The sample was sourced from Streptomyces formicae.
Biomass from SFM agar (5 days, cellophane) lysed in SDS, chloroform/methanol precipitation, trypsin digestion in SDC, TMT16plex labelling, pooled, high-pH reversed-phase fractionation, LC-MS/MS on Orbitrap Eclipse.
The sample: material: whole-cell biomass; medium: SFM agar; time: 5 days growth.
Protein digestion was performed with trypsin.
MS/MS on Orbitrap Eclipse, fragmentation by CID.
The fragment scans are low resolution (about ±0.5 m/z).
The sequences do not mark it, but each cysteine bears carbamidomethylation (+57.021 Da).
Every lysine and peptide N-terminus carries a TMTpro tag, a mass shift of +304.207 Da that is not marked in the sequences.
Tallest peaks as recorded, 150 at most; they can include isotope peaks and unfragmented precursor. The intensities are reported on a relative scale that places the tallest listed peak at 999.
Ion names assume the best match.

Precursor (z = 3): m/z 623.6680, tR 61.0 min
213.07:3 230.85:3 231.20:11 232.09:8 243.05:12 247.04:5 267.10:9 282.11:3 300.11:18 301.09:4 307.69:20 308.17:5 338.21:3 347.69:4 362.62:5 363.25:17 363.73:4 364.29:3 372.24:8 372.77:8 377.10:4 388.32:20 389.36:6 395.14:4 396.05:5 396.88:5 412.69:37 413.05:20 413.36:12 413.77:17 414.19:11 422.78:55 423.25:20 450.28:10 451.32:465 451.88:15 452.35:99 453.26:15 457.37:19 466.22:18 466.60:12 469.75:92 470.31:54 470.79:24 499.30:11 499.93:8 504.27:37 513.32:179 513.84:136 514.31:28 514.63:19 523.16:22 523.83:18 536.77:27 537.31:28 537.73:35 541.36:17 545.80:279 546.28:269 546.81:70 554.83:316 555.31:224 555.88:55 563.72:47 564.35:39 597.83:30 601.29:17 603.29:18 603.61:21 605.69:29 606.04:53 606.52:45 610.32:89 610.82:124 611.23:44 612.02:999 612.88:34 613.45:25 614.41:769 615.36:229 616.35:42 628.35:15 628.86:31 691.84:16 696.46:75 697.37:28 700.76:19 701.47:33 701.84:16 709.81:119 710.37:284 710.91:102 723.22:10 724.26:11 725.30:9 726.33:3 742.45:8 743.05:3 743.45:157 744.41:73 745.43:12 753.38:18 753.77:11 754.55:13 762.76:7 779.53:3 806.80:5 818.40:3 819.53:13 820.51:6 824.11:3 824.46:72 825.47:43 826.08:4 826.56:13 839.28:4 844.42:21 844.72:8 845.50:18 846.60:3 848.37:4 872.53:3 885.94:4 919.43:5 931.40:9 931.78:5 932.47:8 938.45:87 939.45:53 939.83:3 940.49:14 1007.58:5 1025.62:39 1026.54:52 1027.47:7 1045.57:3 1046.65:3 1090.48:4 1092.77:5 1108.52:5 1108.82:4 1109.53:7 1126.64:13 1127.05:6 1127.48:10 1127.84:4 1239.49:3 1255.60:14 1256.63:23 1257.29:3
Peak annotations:
y1	451.32
y2	614.41
y2^2	307.69
y3	743.45
y4	844.42
y4^2	422.78
b3	696.46
b5	824.46
b5^2	412.69
b6	938.45
b6^2	469.75
b7	1025.62
b7^2	513.32
b8^2	563.72
b10^2	709.81
b7-18^2	504.27
b8-18^2	554.83
y2 isotope	615.36
b3 isotope	697.37
y3 isotope	744.41
b5 isotope	825.47
b6 isotope	939.45
Proposed peptides: {"DLYGANSTEYK": "near certain"}
Mods: only the fixed ones
Calculated mass: 1867.9813 Da
Mass error: +0.5 ppm
Matched intensity: 41%
Bonds covered: 7 of 10
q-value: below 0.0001
Precursor neutral mass: 1867.982 Da